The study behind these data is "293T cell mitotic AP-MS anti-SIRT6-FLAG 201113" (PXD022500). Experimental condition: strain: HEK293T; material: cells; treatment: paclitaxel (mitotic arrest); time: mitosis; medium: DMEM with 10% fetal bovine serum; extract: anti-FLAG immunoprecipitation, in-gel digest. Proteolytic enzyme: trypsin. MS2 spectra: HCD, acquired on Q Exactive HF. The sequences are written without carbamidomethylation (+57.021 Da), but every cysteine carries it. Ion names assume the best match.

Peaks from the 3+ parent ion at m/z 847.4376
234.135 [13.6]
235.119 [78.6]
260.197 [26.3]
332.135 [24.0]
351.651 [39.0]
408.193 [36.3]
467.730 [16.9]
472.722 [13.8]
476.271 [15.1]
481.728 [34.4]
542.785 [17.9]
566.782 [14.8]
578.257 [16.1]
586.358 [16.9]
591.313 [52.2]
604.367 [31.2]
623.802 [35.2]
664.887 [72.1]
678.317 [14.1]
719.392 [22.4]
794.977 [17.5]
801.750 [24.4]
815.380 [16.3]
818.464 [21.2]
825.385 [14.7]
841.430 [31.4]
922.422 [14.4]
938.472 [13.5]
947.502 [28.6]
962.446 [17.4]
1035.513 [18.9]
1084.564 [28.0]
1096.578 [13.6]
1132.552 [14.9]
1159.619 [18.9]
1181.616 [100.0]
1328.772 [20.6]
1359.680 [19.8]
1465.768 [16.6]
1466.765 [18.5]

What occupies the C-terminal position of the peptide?
The residue is lysine (K).

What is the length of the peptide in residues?
22 residues long.

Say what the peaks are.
{"y2": 260.197, "y4": 476.271, "y5": 604.367, "y6": 719.392, "y7": 818.464, "y8": 947.502, "y9": 1084.564, "y9++": 542.785, "y10": 1181.616, "y10++": 591.313, "y13": 1465.768, "y21+++": 801.750, "b2": 235.119, "b6++": 351.651, "b7": 815.380, "b7++": 408.193, "b8": 962.446, "b8++": 481.728, "b10": 1132.552, "b10++": 566.782, "b11++": 623.802, "b12": 1359.680, "y5-H2O": 586.358, "b3-H2O": 332.135, "b8-H2O++": 472.722, "prec-H2O+++": 841.430, "int(PHEVD)": 578.257, "int(PDSHQL)": 678.317, "y13 isotope": 1466.765}

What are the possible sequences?
HPDSHQLFIGNLPHEVDKSELK (0.99)